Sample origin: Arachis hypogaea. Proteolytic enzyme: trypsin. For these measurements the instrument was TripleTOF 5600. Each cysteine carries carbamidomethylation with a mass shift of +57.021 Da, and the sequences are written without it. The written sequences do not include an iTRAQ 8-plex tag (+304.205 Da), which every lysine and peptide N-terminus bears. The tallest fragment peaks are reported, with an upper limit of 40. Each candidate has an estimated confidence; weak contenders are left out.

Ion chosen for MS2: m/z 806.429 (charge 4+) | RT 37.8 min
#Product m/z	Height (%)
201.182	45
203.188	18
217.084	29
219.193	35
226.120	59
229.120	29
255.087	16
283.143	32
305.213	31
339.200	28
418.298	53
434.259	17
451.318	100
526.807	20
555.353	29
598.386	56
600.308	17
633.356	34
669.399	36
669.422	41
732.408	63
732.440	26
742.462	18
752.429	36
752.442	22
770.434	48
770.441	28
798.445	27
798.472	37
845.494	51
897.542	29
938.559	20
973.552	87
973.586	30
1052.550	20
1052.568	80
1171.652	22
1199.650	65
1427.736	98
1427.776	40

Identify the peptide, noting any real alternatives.
LHGGTPANFLDVGGNASEGQVVEAFK [very high]

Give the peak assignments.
[(451.318, "y1"), (598.386, "y2"), (669.422, "y3"), (798.472, "y4"), (897.542, "y5"), (418.298, "b1"), (555.353, "b2"), (669.399, "b4"), (770.441, "b5"), (434.259, "b6^2"), (1052.568, "b8"), (1199.650, "b9"), (1427.776, "b11"), (752.429, "b5-H2O"), (1171.652, "a9"), (217.084, "internal SE"), (229.120, "internal LD"), (283.143, "internal PAN"), (305.213, "cleaved tag")]

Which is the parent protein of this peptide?
Succinate--CoA ligase [ADP-forming] subunit beta, mitochondrial (Ahy_A02g009260, A0A445EGP6), residues 313 to 338 (shared; other genes: 1).

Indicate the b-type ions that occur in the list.
b1, b2, b4, b5, b6, b8, b9 and b11.